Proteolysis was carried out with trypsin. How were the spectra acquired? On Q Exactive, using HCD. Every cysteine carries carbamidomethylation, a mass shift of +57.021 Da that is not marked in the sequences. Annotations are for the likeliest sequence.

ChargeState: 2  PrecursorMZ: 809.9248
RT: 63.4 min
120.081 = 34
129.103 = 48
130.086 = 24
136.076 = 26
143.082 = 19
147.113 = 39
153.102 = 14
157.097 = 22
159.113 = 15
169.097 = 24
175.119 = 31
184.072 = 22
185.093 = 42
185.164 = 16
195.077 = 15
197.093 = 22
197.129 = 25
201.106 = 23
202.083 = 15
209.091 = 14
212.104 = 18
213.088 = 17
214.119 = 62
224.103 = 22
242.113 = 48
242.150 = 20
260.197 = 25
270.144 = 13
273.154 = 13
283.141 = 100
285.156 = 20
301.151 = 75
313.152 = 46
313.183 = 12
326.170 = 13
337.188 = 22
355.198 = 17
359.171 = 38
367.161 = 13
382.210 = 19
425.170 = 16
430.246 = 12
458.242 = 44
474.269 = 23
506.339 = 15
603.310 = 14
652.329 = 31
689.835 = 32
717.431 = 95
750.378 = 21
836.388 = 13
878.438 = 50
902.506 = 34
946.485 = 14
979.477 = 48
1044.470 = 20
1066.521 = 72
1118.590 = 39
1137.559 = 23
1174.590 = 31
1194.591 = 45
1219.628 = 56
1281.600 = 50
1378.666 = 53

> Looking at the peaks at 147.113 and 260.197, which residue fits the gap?
They sit 113.084 apart, and that matches leucine or isoleucine (L/I) (residue mass 113.084).

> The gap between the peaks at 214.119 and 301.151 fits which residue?
The step is 87.032; serine (S) has residue mass 87.032 and matches it.

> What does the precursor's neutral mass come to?
Subtract 1.00728 from the m/z and multiply the result by 2: 1617.835 Da.

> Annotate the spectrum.
imm. F	120.081
y1-H2O+	129.103
y1-NH3+	130.086
y1+	147.113
b2-NH3+	197.093
b2+	214.119
y2+	260.197
a3+	273.154
b3-H2O+	283.141
b3+	301.151
int PNF	359.171
b4-H2O+	382.210
int PNFV	458.242
int NFVI	474.269
y4+	506.339
y6+	717.431
y8+	902.506
y10+	1118.590
y11+	1219.628

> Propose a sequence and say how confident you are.
VNSVTSEGQPNFVIK
Assignment confidence: 0.99

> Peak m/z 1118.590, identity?
That's y10+ at m/z 1118.590, in other words the last 10 residues (SEGQPNFVIK), charge 1+.

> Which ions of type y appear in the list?
y1, y2, y4, y6, y8, y10 and y11.

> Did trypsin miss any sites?
Count: 0.